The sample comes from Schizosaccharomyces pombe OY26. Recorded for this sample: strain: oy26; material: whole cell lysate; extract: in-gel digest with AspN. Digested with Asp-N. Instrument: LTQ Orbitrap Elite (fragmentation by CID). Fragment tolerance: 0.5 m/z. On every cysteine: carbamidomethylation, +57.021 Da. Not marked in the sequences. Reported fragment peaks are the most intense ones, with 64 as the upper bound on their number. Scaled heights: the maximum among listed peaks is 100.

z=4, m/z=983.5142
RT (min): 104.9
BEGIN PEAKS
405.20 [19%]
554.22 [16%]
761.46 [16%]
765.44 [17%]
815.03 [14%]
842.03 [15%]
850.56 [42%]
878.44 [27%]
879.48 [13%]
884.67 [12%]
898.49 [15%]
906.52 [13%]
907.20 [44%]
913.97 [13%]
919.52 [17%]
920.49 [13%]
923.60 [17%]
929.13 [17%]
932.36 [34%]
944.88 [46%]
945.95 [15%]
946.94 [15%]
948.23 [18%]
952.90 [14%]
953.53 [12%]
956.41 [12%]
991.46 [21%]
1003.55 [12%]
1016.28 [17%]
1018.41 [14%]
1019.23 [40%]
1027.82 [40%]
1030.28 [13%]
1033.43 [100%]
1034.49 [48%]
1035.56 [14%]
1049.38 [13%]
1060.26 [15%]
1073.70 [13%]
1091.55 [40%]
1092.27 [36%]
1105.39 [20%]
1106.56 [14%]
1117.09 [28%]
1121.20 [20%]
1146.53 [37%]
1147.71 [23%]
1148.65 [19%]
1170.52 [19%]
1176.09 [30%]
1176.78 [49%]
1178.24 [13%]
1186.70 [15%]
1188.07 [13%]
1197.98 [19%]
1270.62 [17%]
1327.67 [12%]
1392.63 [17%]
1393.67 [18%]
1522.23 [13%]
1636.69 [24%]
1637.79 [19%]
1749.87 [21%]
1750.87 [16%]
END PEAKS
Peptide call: (ac)-AQVGRPNILNATDEDIKQLLAANCHIGSKNLEVRM
ID confidence: very high
Competing matches: none
Modified residues: acetylation on the N-terminus
Theoretical neutral mass: 3930.0204 Da
Bonds covered: 19 of 34
Protein: Small ribosomal subunit protein uS2A (rps001, Q9Y7L8)
Order taken from the database: A1-R5, P6-N7, A11-T12, E14-D15, N23-H25, G27-S28, K29-E32, V33-M35
Peak labels:
y3 405.20
y9 1033.43
y10 1146.53
y14²⁺ 815.03
y15²⁺ 850.56
y16²⁺ 907.20
y18²⁺ 1027.82
y19²⁺ 1091.55
y22²⁺ 1270.62
y23²⁺ 1327.67
b5 554.22
b7 765.44
b8 878.44
b9 991.46
b10 1105.39
b13 1392.63
b15 1636.69
b16 1749.87
b18²⁺ 1003.55
b19²⁺ 1060.26
b20²⁺ 1117.09
b22²⁺ 1188.07
b25²⁺ 1393.67
b25³⁺ 929.13
b28²⁺ 1522.23
b32³⁺ 1176.09
b14²⁺ or y6 761.46
y18-H2O²⁺ or y27³⁺ 1018.41
b8 13C 879.48
y9 13C 1034.49
b10 13C 1106.56
y10 13C 1147.71
b15 13C 1637.79
b16 13C 1750.87